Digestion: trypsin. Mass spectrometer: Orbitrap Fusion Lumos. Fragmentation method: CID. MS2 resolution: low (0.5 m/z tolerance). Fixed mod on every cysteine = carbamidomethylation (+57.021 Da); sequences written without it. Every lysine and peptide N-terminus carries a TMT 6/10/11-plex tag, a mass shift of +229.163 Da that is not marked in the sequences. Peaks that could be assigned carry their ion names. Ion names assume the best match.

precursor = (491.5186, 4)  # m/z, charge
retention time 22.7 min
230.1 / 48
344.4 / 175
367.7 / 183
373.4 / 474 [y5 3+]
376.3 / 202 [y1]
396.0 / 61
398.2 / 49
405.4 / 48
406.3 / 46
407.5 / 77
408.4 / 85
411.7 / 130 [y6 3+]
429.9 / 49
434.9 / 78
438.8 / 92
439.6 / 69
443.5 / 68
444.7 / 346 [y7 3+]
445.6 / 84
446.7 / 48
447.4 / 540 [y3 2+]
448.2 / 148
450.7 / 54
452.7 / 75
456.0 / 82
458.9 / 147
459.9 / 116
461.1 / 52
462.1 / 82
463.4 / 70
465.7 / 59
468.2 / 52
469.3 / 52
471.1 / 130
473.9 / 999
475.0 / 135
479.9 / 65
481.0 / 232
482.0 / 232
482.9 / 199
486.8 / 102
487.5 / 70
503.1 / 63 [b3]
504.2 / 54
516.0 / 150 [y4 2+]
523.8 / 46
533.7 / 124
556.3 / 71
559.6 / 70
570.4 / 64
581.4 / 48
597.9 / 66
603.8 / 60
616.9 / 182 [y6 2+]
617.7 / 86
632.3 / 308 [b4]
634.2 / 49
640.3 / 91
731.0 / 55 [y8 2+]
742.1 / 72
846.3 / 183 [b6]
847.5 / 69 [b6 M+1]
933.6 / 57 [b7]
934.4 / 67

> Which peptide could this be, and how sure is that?
#1 GSEEVDSHCKK: very strong, 99%

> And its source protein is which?
Ribosomal biogenesis protein LAS1L (LAS1L, Q9Y4W2), residues 248 to 258.

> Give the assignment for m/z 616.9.
The peak at m/z 616.9 comes from y6 2+, that is, the last 6 residues (DSHCKK), charge 2+.